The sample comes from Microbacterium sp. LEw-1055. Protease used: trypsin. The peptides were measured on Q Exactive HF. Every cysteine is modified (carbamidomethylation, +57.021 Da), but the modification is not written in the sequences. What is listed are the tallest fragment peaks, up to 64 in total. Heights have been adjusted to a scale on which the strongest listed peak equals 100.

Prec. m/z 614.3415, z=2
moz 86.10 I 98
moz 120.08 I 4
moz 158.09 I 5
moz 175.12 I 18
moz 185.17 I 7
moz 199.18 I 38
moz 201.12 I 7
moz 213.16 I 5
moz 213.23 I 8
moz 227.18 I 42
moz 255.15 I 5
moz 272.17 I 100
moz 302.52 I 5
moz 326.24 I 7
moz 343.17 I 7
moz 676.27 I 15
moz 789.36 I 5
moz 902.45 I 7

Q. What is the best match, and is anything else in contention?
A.
#1 LLVLLCEDPR (prob. 99%)

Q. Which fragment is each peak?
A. 86.10 (Imm-L/I), 158.09 (y1-NH3), 175.12 (y1), 185.17 (int. LV-CO), 199.18 (a2), 213.16 (int. LV), 227.18 (b2), 255.15 (y2-NH3), 272.17 (y2), 326.24 (b3), 676.27 (y5), 789.36 (y6), 902.45 (y7)

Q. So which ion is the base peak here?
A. Peak at m/z 272.17, assigned y2: the last 2 residues (PR), charge 1+.

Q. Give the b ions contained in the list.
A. b2 and b3.